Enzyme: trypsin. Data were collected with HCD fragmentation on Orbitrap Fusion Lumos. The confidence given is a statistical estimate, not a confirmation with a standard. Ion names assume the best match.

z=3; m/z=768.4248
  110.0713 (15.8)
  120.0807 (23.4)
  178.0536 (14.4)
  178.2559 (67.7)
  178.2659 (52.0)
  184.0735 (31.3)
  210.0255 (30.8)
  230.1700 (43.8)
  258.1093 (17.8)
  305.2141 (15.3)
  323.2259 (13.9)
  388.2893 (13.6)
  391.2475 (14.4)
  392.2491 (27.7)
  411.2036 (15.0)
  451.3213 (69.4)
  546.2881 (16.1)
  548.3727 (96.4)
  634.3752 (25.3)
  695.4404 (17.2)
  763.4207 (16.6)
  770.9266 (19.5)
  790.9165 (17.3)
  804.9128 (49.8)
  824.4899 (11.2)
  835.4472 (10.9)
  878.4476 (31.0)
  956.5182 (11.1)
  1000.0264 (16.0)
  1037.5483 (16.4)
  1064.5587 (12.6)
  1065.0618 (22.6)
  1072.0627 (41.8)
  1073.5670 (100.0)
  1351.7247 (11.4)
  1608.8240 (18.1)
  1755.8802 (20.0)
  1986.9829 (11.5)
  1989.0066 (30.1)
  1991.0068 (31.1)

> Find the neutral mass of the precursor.
First m/z − 1.00728, then × 3: 2302.253 Da.

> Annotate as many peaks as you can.
451.32 is y1 | 548.37 is y2 | 695.44 is y3 | 824.49 is y4 | 770.93 is y10 2+ | 835.45 is y11 2+ | 956.52 is y13 2+ | 392.25 is b1 | 634.38 is b3 | 763.42 is b4 | 546.29 is b7 2+ | 1351.72 is b9 | 1608.82 is b11 | 804.91 is b11 2+ | 1755.88 is b12 | 878.45 is b12 2+ | 1073.57 is b7-H2O | 258.11 is internal-QE | 120.08 is imm. F | 305.21 is intact tag

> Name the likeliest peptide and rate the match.
* (tmtpro)-SLEEGRDFIQEFPK(tmtpro) [very high, 99%]